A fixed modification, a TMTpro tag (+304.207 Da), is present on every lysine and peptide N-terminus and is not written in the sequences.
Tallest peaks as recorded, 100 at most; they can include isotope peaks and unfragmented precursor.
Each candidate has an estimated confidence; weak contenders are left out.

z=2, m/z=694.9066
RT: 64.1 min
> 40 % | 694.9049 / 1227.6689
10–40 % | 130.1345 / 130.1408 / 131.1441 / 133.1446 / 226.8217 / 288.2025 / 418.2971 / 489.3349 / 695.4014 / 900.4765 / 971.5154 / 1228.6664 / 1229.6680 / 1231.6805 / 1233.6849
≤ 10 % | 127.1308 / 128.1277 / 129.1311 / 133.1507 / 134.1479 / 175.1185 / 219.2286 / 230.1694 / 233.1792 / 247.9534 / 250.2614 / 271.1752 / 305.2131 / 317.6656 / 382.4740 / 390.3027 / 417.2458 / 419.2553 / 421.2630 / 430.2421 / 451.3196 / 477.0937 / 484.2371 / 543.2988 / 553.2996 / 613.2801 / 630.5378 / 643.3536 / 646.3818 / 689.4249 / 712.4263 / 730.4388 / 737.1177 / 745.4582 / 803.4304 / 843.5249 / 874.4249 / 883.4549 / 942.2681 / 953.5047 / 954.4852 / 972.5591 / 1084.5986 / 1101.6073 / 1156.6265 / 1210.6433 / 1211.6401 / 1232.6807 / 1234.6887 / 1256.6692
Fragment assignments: tag reporter at 127.1308, tag reporter at 128.1277, tag reporter at 129.1311, tag reporter at 130.1345, tag reporter at 130.1408, tag reporter at 131.1441, tag reporter at 133.1446, tag reporter at 133.1507, tag reporter at 134.1479, y1 at 175.1185, y2-NH3 at 271.1752, y2 at 288.2025, cleaved tag at 305.2131, a1 at 390.3027, y3 at 417.2458, b1 at 418.2971, int. PGSLE at 484.2371, b2 at 489.3349, int. PGSLEE at 613.2801, p++ at 694.9049, p++ iso1 at 695.4014, b5-H2O at 712.4263, b5 at 730.4388, y7 at 803.4304, b6 at 843.5249, y8-NH3 at 883.4549, y8 at 900.4765, y9-H2O at 953.5047, y9-NH3 at 954.4852, y9 at 971.5154, b7 at 972.5591, b8 at 1101.6073
Putative peptide: IAPGSLEEIR
Reliability: near certain
Chemical formula: C55[13C]7H106N14[15N]2O19
Monoisotopic mass: 1387.7996 Da
Error: -0.7 ppm
Intensity explained: 61%
Cleavages seen: 8 of 9
From protein: Putative lipopolysaccharide biosynthesis protein (Bd0618, Q6MQ65)
Position in protein: 443-452
Species: Bdellovibrio bacteriovorus
Precursor neutral mass: 1387.799 Da
Order not fixed by the main ion series: G4-S5

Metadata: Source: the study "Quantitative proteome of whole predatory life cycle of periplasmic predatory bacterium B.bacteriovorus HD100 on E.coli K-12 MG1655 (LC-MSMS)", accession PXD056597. Organism: Bdellovibrio bacteriovorus HD100. Sample details: strain: HD100 and K-12 MG1655; material: cell pellet; genotype: wild type; medium: Ca/HEPES buffer. The proteins underwent trypsin digestion. Run on Orbitrap Fusion Lumos.